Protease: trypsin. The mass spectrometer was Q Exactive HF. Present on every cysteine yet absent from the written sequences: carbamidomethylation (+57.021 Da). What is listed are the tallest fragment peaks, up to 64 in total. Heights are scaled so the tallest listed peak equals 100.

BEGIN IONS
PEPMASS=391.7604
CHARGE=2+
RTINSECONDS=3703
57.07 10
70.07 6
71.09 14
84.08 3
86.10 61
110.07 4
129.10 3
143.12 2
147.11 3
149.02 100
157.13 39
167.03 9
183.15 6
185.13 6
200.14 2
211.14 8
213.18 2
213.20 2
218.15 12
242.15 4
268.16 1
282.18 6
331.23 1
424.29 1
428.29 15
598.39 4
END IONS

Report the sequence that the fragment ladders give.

Precursor m/z = 391.7604, charge = 2+, neutral mass = 781.506 Da.

Start at 19.018 (water plus a proton) and follow the y series from the C-terminus:
y1 147.11: +128.09 = K
y2 218.15: +71.04 = A
y3 331.23: +113.08 = L/I
y4 428.29: +97.06 = P
y6 598.39: +170.10 = tentatively A + V, or G + L/I, order unknown
Delta mass, final y ion to intact peptide (MH+): 184.12 = tentatively A + L/I, order unknown

We read the b series from the N-terminus, starting from a proton (1.007):
b2 185.13: +184.12 = tentatively A + L/I, order unknown
b3 242.15: +57.02 = G

Across the two ladders, b 242.15 to the complement of y 428.29: 113.08 = L/I

What the steps support is [184.12 Da]GLPLAK; they leave the rest open. L is written for L/I.

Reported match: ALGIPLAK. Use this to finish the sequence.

- AL: calculated 184.121, observed 184.12
Peptide mass: 781.506 Da (calculated).

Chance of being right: 0.99
Explained peaks: y1 147.11, y2 218.15, y3 331.23, y4 428.29, y6 598.39, b2 185.13, b3 242.15, y1-H2O 129.10, y2-H2O 200.14, a2 157.13, int(IP-CO) 183.15, int(IP) 211.14, int(GIP) 268.16, int(PLA) 282.18, immonium P 70.07, immonium K-NH3 84.08, immonium L/I 86.10